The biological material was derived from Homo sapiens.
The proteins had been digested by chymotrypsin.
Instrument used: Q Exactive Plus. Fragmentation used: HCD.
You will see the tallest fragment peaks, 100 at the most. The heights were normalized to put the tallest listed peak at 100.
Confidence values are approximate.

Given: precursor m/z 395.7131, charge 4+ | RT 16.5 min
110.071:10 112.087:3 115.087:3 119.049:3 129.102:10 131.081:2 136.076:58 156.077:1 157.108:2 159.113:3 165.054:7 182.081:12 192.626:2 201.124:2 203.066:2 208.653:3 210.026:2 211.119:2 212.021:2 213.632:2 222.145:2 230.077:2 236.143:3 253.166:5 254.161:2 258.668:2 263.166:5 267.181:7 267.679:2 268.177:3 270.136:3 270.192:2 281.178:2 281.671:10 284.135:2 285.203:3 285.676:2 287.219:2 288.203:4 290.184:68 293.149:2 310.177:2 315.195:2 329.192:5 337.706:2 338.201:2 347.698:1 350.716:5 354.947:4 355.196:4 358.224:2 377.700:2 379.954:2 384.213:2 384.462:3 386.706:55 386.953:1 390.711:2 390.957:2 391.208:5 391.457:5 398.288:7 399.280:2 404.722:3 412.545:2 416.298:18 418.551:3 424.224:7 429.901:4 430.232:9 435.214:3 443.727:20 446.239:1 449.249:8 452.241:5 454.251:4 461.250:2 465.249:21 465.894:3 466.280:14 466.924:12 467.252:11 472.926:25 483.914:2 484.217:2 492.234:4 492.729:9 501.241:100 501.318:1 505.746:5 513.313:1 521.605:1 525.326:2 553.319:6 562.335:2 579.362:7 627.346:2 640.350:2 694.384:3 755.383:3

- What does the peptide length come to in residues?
  Peptide length = 13 residues.

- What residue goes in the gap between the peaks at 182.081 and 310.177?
  The gap is 128.096, which matches lysine (K), residue mass 128.095.

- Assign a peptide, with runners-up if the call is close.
  ARRSVSDNDIRKY (99%)

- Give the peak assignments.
  112.087 R-17 immonium, 136.076 Y immonium, 182.081 y1, 192.626 b3^2+, 203.066 int. SD, 211.119 b2-17, 230.077 int. DN, 236.143 b4^2+, 270.192 int. IR, 281.671 y4-17^2+, 285.203 int. RK, 285.676 b5^2+, 290.184 y4^2+, 293.149 y2-17, 310.177 y2, 329.192 b6^2+, 347.698 y5^2+, 377.700 b7-18^2+, 386.706 b7^2+, 391.208 prec-18^4+, 391.457 prec-17^4+, 398.288 int. IRK, 404.722 y6^2+, 424.224 b11^3+, 435.214 b8-17^2+, 443.727 b8^2+, 449.249 y3-17, 454.251 b4-17, 466.280 y3, 466.924 b12^3+, 492.234 b9-18^2+, 492.729 b9-17^2+, 501.241 b9^2+, 505.746 y8^2+, 513.313 int. DIRK, 553.319 b5-17, 562.335 y4-17, 579.362 y4, 640.350 b6-17, 694.384 y5, 755.383 b7-17